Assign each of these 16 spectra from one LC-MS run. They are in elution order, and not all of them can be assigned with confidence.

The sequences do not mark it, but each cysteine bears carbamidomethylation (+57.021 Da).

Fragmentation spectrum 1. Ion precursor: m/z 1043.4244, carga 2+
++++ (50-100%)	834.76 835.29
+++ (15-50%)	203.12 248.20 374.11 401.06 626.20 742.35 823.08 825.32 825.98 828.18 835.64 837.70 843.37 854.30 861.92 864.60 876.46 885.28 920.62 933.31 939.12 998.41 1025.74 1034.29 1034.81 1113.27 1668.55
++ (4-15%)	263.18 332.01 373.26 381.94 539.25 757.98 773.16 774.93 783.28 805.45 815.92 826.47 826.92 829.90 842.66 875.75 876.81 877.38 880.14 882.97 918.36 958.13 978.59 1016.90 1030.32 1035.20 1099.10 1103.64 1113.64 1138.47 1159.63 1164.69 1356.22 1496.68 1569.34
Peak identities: y2 at 248.20 | y8 at 854.30 | y10 at 998.41 | y11 at 1113.27 | y16 at 1668.55 | y16^2 at 834.76 | y17^2 at 885.28 | b2 at 203.12 | b4-NH3 at 401.06 | b6-H2O at 626.20 | b8-NH3 at 828.18 | precursor-H2O^2 at 1034.29
Top hit: SDNTPESNQDSGSDTSSETK
Probability correct: 90%
Runners-up: none

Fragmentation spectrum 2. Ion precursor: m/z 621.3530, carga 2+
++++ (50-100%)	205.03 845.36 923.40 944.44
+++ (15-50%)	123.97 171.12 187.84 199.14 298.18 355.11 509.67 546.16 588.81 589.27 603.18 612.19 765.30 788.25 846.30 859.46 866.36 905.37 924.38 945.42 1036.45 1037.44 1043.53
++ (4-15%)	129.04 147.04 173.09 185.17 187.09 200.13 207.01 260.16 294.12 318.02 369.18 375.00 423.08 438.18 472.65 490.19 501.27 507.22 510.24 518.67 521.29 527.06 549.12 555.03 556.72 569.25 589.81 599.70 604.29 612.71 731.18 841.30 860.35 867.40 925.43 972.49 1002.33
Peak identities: y6 at 546.16 | y7 at 603.18 | y9 at 731.18 | y10 at 788.25 | y11 at 845.36 | y12 at 944.44 | y12^2 at 472.65 | y13 at 1043.53 | b2 at 199.14 | b3 at 298.18 | a2 at 171.12 | a4 at 369.18 | precursor-H2O^2 at 612.19 | y7+i at 604.29 | y11+i at 846.30 | y12+i at 945.42
Top hit: VVVVGGGAGGATAAR
Probability correct: 99%
Runners-up: none

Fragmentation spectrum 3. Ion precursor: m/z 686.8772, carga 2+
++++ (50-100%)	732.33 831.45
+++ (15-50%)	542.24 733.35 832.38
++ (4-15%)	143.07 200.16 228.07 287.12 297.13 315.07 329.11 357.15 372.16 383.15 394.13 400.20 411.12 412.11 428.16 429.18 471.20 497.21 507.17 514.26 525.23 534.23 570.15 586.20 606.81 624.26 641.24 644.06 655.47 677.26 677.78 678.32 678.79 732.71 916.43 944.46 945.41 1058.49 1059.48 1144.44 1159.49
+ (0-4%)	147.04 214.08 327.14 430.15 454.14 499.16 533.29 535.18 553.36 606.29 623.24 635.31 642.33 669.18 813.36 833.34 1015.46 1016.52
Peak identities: y1 at 147.04 | y6 at 534.23 | y7 at 635.31 | y8 at 732.33 | y9 at 831.45 | y10 at 944.46 | y11 at 1058.49 | y12 at 1159.49 | b2 at 143.07 | b3 at 214.08 | b4 at 315.07 | b6 at 542.24 | b7 at 641.24 | y2-H2O at 200.16 | y4-NH3 at 329.11 | y9-H2O at 813.36 | b4-H2O at 297.13 | b5-H2O at 411.12 | b5-NH3 at 412.11 | b6-NH3 at 525.23 | b7-H2O at 623.24 | b7-NH3 at 624.26 | a4 at 287.12 | a6 at 514.26 | precursor-H2O^2 at 677.78 | y9+i at 832.38 | y10+i at 945.41 | y11+i at 1059.48
Top hit: AAATNIVPTSTGAAK
Probability correct: 99%
Runners-up: none

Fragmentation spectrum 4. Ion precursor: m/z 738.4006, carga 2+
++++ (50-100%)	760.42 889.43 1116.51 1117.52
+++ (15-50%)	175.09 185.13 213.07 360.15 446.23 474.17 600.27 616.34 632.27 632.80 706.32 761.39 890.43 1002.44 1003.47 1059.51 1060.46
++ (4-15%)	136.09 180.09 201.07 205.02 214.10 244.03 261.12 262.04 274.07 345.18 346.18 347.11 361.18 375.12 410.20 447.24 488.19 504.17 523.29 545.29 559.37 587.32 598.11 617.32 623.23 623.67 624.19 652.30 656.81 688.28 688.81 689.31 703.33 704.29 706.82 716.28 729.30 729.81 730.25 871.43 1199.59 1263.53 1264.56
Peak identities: y1 at 175.09 | y2 at 274.07 | y3 at 345.18 | y4 at 446.23 | y5 at 545.29 | y6 at 616.34 | y7 at 703.33 | y8 at 760.42 | y9 at 889.43 | y10 at 1002.44 | y11 at 1059.51 | y12 at 1116.51 | y13 at 1263.53 | y13^2 at 632.27 | y14^2 at 688.81 | b2 at 213.07 | b3 at 360.15 | b5 at 474.17 | b6 at 587.32 | b7 at 716.28 | y9-H2O at 871.43 | y13-H2O^2 at 623.23 | a2 at 185.13 | a7 at 688.28 | precursor-H2O^2 at 729.30 | b3+i at 361.18 | y4+i at 447.24 | y6+i at 617.32 | y7+i at 704.29 | y8+i at 761.39 | y9+i at 890.43 | y10+i at 1003.47 | y11+i at 1060.46 | y12+i at 1117.52 | y13+i at 1264.56
Top hit: VLM(+15.99)GGLEGSAVTAVR
Probability correct: 99%
Runners-up: none

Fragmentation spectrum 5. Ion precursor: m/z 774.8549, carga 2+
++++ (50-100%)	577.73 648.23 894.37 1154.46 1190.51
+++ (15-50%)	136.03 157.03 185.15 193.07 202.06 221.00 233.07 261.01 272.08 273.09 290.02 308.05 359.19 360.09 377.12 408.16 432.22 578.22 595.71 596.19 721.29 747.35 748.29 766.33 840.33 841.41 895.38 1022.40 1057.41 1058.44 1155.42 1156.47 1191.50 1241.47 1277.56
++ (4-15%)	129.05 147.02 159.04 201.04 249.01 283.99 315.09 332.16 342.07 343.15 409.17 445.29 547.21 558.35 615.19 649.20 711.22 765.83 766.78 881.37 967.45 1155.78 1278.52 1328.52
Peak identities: y3 at 432.22 | y4 at 547.21 | y5 at 648.23 | y6 at 747.35 | y7 at 894.37 | y8 at 1057.41 | y9 at 1154.46 | y9^2 at 577.73 | y10 at 1241.47 | y11 at 1328.52 | b2 at 221.00 | b3 at 308.05 | y1-H2O at 157.03 | b3-H2O at 290.02 | b4-H2O at 377.12 | a2 at 193.07 | precursor-H2O^2 at 765.83 | imm Y at 136.03 | y5+i at 649.20 | y6+i at 748.29 | y7+i at 895.38 | y8+i at 1058.44 | y9+i at 1155.42
Top hit: GYSSPYFVTDQER
Probability correct: 99%
Runners-up: none

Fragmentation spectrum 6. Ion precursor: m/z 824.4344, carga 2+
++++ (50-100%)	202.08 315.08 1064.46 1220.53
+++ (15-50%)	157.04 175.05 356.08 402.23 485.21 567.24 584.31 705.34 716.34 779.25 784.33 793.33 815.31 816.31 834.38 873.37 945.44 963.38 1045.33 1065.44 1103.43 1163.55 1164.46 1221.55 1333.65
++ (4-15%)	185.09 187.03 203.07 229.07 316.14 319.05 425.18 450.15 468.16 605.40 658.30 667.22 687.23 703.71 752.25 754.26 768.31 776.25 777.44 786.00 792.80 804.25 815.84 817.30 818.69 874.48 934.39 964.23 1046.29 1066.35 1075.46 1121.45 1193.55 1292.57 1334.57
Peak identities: y1 at 175.05 | y4 at 402.23 | y7 at 705.34 | y8 at 834.38 | y9 at 963.38 | y10 at 1064.46 | y11 at 1163.55 | y12 at 1220.53 | y13 at 1333.65 | b2 at 202.08 | b3 at 315.08 | b5 at 485.21 | b6 at 584.31 | y1-H2O at 157.04 | y2-NH3 at 229.07 | y9-H2O at 945.44 | b2-NH3 at 185.09 | b5-NH3 at 468.16 | b6-NH3 at 567.24 | y13^2 or b7-H2O at 667.22 | precursor-H2O^2 at 815.31 | y9+i at 964.23 | y10+i at 1065.44 | y11+i at 1164.46 | y12+i at 1221.55 | y13+i at 1334.57
Top hit: SNIIGVTEETTTGVAR
Probability correct: 99%
Runners-up: none

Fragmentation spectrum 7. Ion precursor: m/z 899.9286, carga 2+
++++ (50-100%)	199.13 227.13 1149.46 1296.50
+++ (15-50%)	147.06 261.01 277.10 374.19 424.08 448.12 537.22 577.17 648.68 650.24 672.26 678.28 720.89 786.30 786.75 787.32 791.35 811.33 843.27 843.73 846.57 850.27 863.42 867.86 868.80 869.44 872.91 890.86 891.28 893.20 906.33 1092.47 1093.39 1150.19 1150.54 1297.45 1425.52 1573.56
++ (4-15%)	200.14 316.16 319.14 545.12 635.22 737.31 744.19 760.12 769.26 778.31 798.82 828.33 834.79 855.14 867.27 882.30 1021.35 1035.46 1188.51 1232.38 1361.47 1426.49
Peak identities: y1 at 147.06 | y3 at 319.14 | y4 at 448.12 | y5 at 577.17 | y6 at 678.28 | y7 at 791.35 | y8 at 906.33 | y9 at 1035.46 | y10 at 1092.47 | y11 at 1149.46 | y12 at 1296.50 | y12^2 at 648.68 | y13 at 1425.52 | y14^2 at 786.75 | y15^2 at 843.27 | b2 at 227.13 | b3 at 374.19 | b5 at 650.24 | b8 at 893.20 | a2 at 199.13 | precursor-H2O^2 at 890.86 | y12+i at 1297.45 | y13+i at 1426.49
Top hit: ILFEM(+15.99)GGEDITEETAK
Probability correct: 99%
Runners-up: none

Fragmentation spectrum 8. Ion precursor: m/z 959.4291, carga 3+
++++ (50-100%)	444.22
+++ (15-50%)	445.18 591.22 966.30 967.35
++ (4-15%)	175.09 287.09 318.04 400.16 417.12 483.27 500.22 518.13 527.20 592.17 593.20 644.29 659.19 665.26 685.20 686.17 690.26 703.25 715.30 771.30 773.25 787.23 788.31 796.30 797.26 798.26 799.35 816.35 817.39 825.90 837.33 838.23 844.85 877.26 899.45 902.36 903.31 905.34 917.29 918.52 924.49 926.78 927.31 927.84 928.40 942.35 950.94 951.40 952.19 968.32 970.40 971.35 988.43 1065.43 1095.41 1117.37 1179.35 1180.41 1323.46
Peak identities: y1 at 175.09 | y4 at 444.22 | y5 at 591.22 | y6 at 690.26 | y7 at 837.33 | y8 at 966.30 | y9 at 1065.43 | b3 at 318.04 | b4 at 417.12 | b5 at 518.13 | b7 at 703.25 | b8 at 816.35 | b9 at 917.29 | b10 at 988.43 | b5-H2O at 500.22 | b7-H2O at 685.20 | b7-NH3 at 686.17 | b8-H2O at 798.26 | b9-H2O at 899.45 | b10-H2O at 970.40 | y4+i at 445.18 | y5+i at 592.17 | b8+i at 817.39 | y7+i at 838.23 | y8+i at 967.35
Top hit: TTDVTGQITAFTSDDGSNVEM(+15.99)VM(+15.99)PGDR
Probability correct: 99%
Runners-up: none

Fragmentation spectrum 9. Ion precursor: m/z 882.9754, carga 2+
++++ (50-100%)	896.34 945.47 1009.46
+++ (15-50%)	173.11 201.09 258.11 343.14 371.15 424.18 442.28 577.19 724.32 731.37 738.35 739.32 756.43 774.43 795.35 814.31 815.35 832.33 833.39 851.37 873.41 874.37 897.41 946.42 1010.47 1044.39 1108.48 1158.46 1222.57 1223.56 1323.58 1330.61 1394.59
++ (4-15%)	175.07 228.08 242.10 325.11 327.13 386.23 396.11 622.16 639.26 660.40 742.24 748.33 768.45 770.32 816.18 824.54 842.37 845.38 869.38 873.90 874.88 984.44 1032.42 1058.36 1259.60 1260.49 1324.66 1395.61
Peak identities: y1 at 175.07 | y5 at 577.19 | y6 at 724.32 | y7 at 795.35 | y8 at 896.34 | y9 at 1009.46 | y10 at 1108.48 | y11 at 1222.57 | y12 at 1323.58 | y13 at 1394.59 | y16^2 at 832.33 | b2 at 201.09 | b3 at 258.11 | b4 at 371.15 | b5 at 442.28 | b8 at 756.43 | b9 at 869.38 | b5-H2O at 424.18 | b7-H2O at 639.26 | b8-H2O at 738.35 | b9-H2O at 851.37 | a2 at 173.11 | a4 at 343.14 | precursor-H2O^2 at 873.90 | y8+i at 897.41 | y9+i at 1010.47 | y11+i at 1223.56 | y12+i at 1324.66 | y13+i at 1395.61
Top hit: TVGLATNVLTAM(+15.99)GM(+15.99)VVR
Probability correct: 99%
Runners-up: none

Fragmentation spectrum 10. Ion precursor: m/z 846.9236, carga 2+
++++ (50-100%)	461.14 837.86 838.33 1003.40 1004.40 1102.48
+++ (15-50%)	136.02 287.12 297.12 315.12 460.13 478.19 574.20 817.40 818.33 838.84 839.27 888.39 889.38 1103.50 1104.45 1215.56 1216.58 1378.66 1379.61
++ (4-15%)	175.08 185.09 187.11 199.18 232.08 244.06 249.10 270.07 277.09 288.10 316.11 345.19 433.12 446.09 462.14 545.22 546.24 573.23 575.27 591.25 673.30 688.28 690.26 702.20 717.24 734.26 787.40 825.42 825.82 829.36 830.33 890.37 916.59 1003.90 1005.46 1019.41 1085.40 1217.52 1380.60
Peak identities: y1 at 175.08 | y2 at 232.08 | y3 at 345.19 | y4 at 446.09 | y6 at 688.28 | y7 at 817.40 | y8 at 888.39 | y9 at 1003.40 | y10 at 1102.48 | y11 at 1215.56 | y12 at 1378.66 | b2 at 315.12 | b3 at 478.19 | b4 at 591.25 | b5 at 690.26 | y10-NH3 at 1085.40 | b2-H2O at 297.12 | b3-H2O at 460.13 | b3-NH3 at 461.14 | b4-H2O at 573.23 | b5-NH3 at 673.30 | b6-H2O at 787.40 | a2 at 287.12 | y5 or b4-NH3 at 574.20 | precursor-H2O^2 at 837.86 | imm Y at 136.02 | b3-NH3+i at 462.14 | y7+i at 818.33 | y8+i at 889.38 | y10+i at 1103.50 | y11+i at 1216.58 | y12+i at 1379.61
Top hit: QWYLVDAENQTLGR
Probability correct: 99%
Runners-up: none

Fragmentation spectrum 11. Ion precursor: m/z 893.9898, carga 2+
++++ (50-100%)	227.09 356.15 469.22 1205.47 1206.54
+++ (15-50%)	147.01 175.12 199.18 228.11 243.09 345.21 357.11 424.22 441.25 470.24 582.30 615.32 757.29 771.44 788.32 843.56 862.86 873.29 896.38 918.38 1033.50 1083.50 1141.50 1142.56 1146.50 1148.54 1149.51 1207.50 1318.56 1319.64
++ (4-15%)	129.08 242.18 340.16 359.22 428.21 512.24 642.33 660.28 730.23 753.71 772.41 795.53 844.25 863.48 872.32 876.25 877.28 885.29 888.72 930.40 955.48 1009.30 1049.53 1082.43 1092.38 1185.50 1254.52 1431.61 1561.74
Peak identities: y1 at 147.01 | y3 at 345.21 | y6 at 615.32 | y8 at 771.44 | y9 at 918.38 | y10 at 1033.50 | y11 at 1148.54 | y12 at 1205.47 | y13 at 1318.56 | y14 at 1431.61 | b2 at 227.09 | b3 at 356.15 | b4 at 469.22 | b5 at 582.30 | y1-H2O at 129.08 | a2 at 199.18 | a4 at 441.25 | b3+i at 357.11 | b4+i at 470.24 | y8+i at 772.41 | y11+i at 1149.51 | y12+i at 1206.54 | y13+i at 1319.64
Top hit: LLEILGDDM(+15.99)GVNGVVVK
Probability correct: 99%
Runners-up: none

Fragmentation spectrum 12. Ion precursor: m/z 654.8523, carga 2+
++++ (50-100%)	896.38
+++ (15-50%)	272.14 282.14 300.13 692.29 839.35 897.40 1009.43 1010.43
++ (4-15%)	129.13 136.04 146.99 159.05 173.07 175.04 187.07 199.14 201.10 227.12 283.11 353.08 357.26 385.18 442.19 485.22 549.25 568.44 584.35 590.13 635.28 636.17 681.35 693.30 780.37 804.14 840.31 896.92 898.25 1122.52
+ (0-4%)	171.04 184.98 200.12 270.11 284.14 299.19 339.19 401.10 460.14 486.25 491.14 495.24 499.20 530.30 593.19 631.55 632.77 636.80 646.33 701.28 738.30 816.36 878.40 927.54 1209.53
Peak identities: y1 at 175.04 | y3 at 401.10 | y5 at 635.28 | y6 at 692.29 | y7 at 839.35 | y8 at 896.38 | y9 at 1009.43 | y10 at 1122.52 | y11 at 1209.53 | b2 at 187.07 | b3 at 300.13 | y4-H2O at 530.30 | y8-H2O at 878.40 | b3-H2O at 282.14 | a2 at 159.05 | a4 at 385.18 | a5 at 442.19 | y2 or a3 at 272.14 | y6+i at 693.30 | y7+i at 840.31 | y9+i at 1010.43
Top hit: VSLLGFGSFEPR
Probability correct: 50%
Runners-up: VSILGFGSFEPR, probability 50%
I/L variants: identical fragment masses.

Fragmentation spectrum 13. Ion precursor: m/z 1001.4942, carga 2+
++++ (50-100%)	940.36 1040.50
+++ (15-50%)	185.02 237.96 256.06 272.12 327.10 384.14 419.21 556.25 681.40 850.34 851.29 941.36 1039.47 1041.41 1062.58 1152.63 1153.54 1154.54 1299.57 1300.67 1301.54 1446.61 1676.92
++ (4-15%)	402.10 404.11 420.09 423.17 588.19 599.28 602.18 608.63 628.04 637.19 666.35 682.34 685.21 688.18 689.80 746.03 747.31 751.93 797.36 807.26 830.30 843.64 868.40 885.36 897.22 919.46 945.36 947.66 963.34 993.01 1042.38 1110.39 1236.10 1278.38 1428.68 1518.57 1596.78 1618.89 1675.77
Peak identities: y2 at 272.12 | y3 at 419.21 | y5 at 681.40 | y8 at 940.36 | y9 at 1039.47 | y10 at 1152.63 | y11 at 1299.57 | y12 at 1446.61 | y14 at 1618.89 | y15 at 1675.77 | b2 at 185.02 | b3 at 256.06 | b4 at 327.10 | b5 at 384.14 | b7 at 556.25 | b9 at 850.34 | b10 at 963.34 | b11 at 1062.58 | y3-NH3 at 402.10 | y12-H2O at 1428.68 | b6-H2O at 423.17 | b8-H2O at 685.21 | b10-H2O at 945.36 | y8+i at 941.36 | y10+i at 1153.54 | y11+i at 1300.67
Top hit: SPAAGGDFFLVGSDYVFPR
Probability correct: 99%
Runners-up: none

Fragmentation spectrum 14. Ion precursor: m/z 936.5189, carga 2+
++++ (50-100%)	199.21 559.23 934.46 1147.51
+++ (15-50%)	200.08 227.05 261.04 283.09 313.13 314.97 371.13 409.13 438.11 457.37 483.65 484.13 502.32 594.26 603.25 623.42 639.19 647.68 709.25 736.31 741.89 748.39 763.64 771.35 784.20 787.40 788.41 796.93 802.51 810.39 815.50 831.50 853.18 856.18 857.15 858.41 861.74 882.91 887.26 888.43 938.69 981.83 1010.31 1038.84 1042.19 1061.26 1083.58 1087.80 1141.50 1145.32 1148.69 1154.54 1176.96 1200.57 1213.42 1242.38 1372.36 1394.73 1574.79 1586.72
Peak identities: y2 at 261.04 | y5 at 559.23 | y7 at 787.40 | y8 at 934.46 | y10 at 1147.51 | y14 at 1574.79 | b2 at 227.05 | b5 at 484.13 | b11 at 1200.57 | b6-H2O at 594.26 | a2 at 199.21 | y7+i at 788.41 | y10+i at 1148.69
Top hit: LIAADQLNVFDILNANK
Probability correct: 99%
Runners-up: none

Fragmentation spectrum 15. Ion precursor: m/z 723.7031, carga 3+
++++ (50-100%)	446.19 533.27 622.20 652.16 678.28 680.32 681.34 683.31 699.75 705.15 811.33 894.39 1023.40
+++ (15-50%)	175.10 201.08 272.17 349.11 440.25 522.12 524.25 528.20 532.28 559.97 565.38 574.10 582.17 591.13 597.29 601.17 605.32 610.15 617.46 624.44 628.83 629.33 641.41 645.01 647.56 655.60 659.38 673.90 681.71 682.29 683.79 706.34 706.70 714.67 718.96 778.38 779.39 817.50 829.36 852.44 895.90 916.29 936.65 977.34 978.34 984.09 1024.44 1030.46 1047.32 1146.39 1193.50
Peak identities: y1 at 175.10 | y4 at 446.19 | y5 at 533.27 | y6 at 680.32 | y7 at 779.39 | y8 at 894.39 | y9 at 1023.40 | y11 at 1193.50 | y11^2 at 597.29 | b7 at 829.36 | b9^2 at 524.25 | b10 at 1146.39 | a2 at 201.08 | y6+i at 681.34
Top hit: EVDKPFLM(+15.99)AVEDVFSITGR
Probability correct: 99%
Runners-up: none

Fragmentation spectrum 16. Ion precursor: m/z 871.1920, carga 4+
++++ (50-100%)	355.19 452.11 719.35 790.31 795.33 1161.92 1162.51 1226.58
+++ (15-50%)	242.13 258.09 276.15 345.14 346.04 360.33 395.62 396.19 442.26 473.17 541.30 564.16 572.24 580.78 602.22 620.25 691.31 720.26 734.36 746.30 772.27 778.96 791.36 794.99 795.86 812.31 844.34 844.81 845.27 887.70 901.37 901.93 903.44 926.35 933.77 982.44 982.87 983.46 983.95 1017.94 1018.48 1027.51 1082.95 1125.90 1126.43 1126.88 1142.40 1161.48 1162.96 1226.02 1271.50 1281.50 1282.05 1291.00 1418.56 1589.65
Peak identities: y3 at 355.19 | y7 at 812.31 | y8 at 926.35 | y9 at 1027.51 | y10 at 1142.40 | y11 at 1271.50 | y12 at 1418.56 | y14^2 at 794.99 | y15^2 at 844.34 | y16^2 at 901.37 | y17^2 at 982.87 | y18^2 at 1018.48 | y19^2 at 1082.95 | y20^2 at 1125.90 | y21^2 at 1161.48 | y22^2 at 1226.58 | b2 at 276.15 | b6 at 620.25 | b7 at 719.35 | b7^2 at 360.33 | b8 at 790.31 | b9 at 903.44 | b11^2 at 580.78 | b2-H2O at 258.09 | b3-H2O at 345.14 | b6-H2O at 602.22 | b7+i at 720.26 | b8+i at 791.36
Top hit: FQSSAVVALQEASEAYLVGLFEDTNLCAIHAK
Probability correct: 99%
Runners-up: none

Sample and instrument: Conditions of this sample: organism: marine plankton community; material: filtered near-surface seawater particles. Protease: trypsin. Measured on Orbitrap Fusion. Fragment masses are of low resolution, good to about 0.5 m/z.